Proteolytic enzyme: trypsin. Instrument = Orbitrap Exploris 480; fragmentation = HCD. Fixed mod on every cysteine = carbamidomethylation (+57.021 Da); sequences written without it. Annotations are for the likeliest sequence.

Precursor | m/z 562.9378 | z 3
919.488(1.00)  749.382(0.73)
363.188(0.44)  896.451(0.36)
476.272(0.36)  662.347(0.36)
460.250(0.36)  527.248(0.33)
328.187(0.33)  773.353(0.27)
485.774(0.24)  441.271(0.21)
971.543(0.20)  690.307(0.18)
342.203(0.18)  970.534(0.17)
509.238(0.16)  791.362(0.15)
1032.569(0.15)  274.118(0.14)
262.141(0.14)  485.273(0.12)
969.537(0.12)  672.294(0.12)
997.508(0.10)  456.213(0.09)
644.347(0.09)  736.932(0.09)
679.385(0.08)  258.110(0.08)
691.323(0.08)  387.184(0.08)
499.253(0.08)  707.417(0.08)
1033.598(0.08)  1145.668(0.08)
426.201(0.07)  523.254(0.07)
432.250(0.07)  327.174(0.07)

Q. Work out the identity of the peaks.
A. internal-EGA = 258.110 | y2 = 262.141 | internal-SW = 274.118 | y3 = 363.188 | internal-PEGAA = 426.201 | b5 = 456.213 | y4 = 476.272 | y8^2+ = 499.253 | b6-H2O = 509.238 | b6 = 527.248 | y5-H2O = 644.347 | y5 = 662.347 | b7-H2O = 672.294 | b7 = 690.307 | y6 = 749.382 | b8-H2O = 773.353 | b8 = 791.362 | y7 = 896.451 | y8 = 997.508

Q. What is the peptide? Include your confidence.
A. TPEGAAYTFSWLTDK
Confidence in the match: 0.99
Also possible: none found

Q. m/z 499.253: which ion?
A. The signal at m/z 499.253 corresponds to y8^2+, namely the last 8 residues (TFSWLTDK), charge 2+.

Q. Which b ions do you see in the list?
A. b5, b6, b7 and b8.

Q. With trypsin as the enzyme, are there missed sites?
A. No missed sites.